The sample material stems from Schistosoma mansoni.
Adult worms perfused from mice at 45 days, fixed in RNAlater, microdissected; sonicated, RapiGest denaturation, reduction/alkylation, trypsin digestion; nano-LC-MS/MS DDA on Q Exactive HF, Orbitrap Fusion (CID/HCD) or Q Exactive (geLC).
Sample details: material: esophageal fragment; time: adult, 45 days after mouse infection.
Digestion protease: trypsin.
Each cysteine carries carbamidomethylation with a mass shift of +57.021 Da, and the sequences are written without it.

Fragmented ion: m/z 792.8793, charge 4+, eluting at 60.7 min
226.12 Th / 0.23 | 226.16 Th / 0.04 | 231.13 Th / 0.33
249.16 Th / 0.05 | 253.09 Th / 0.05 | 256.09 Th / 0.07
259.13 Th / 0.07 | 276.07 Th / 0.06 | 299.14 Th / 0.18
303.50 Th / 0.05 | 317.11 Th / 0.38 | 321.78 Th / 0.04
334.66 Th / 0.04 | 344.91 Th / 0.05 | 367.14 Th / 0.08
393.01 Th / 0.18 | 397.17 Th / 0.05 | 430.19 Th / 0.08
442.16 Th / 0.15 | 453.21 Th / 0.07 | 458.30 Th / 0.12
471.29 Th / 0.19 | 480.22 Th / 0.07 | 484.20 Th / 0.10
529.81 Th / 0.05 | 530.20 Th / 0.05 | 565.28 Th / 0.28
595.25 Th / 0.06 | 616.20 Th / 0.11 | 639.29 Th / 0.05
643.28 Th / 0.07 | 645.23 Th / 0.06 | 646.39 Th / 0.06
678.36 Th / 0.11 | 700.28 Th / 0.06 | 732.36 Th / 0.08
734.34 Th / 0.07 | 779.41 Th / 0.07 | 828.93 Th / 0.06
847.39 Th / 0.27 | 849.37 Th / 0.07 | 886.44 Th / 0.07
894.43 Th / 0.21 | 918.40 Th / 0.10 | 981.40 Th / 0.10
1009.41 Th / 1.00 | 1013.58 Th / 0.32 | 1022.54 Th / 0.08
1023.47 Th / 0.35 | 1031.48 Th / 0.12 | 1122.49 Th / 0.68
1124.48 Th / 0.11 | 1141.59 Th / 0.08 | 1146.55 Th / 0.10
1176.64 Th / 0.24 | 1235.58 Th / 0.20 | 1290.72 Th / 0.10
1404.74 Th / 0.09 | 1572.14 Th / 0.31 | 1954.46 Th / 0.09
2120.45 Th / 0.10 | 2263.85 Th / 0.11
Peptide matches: {"[Gln->pyro-Glu]-QVADSLHDCIIYDGGHDIYSADRLPGIGK": "90%"}
PTMs: cyclisation to pyroglutamate on the N-terminus
Chemical formula: C138H210N38O46S
Backbone bonds with an ion: 11 of 28
Protein match: Eukaryotic translation initiation factor 2c,putative (A0A5K4EIZ2)
Protein positions: 175-203
Organism: Schistosoma mansoni
Neutral mass: 3167.488 Da
Stretches of unproven order: Q1-D4, L6-H7, Y12-H16, D17-I18, S20-L24, P25-K29
Peak assignments: y(5) (471.29), y(10) (1013.58), y(11) (1176.64), y(13) (1404.74), b(4) (397.17), b(5) (484.20), b(7) (734.34), b(8) (849.37), b(9) (1009.41), b(10) (1122.49), b(11) (1235.58), a(9) (981.40), int DGGH (367.14), int DSLH (453.21)
Likely co-fragmented peptide: SNDLPTPCDQDIEDTIEFNR/3 at m/z 793.69, with b(3) (317.11), b(4) (430.19), y(4) (565.28), y(5) (678.36), y(6) (779.41), y(7) (894.43), y(8) (1023.47)